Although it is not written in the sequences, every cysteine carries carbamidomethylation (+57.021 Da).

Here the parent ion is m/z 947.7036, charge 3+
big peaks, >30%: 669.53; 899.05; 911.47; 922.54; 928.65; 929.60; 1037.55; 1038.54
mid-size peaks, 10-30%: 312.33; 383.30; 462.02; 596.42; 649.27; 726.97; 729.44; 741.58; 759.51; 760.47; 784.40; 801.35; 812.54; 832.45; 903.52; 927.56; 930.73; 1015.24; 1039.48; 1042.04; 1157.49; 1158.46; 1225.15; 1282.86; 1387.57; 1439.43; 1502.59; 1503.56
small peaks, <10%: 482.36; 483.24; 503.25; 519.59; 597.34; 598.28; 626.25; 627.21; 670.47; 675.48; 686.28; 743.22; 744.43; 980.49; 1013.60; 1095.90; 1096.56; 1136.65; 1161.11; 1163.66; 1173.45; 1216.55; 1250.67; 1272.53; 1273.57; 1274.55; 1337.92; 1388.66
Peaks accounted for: 312.33 = y2+; 383.30 = y3+; 482.36 = y4+; 596.42 = y5+; 759.51 = y6+; 922.54 = y7+; 462.02 = y7++; 1037.55 = y8+; 519.59 = y8++; 1136.65 = y9+; 1250.67 = y10+; 669.53 = y11++; 726.97 = y12++; 1095.90 = y18++; 1225.15 = y20++; 1282.86 = y21++; 649.27 = b5+; 812.54 = b6+; 927.56 = b7+; 1157.49 = b9+; 1272.53 = b10+; 1387.57 = b11+; 1502.59 = b12+; 503.25 = b4-NH3+; 784.40 = y13++ or a6+; 597.34 = y5+ iso1; 1038.54 = y8+ iso1; 1158.46 = b9+ iso1; 1388.66 = b11+ iso1; 1503.56 = b12+ iso1
Candidates, best first:
1) M(ox)KDEEYDDDDDN(deam)SNVDYYNVAHR isolated at M+2, 0.80
2) M(ox)KDEEYDDDDDNSN(deam)VDYYNVAHR isolated at M+2, 0.05
Protein match: Transcription regulatory protein SNF2 (SNF2, P22082) | Organism: Saccharomyces cerevisiae | Observed mass: 2840.089 Da (M+2 peak)

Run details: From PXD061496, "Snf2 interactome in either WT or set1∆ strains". Sample species: Saccharomyces cerevisiae. The study asks whether the histone H3K4 methyltransferase complex SET1C/COMPASS interacts with and methylates the SWI/SNF remodeler subunit Snf2 in vivo. GFP-tagged Snf2 was affinity-purified with GFP nanobodies from wild-type and set1 deletion yeast strains (three biological replicates each, plus untagged controls), and co-purifying proteins and modifications were identified by LC-MS/MS. The sample: material: Snf2-GFP affinity purification; extract: GFP nanobody pull-down, in-gel trypsin digest. Proteins were digested with trypsin. Instrument | Orbitrap Fusion. MS2 resolution: low (0.5 m/z tolerance).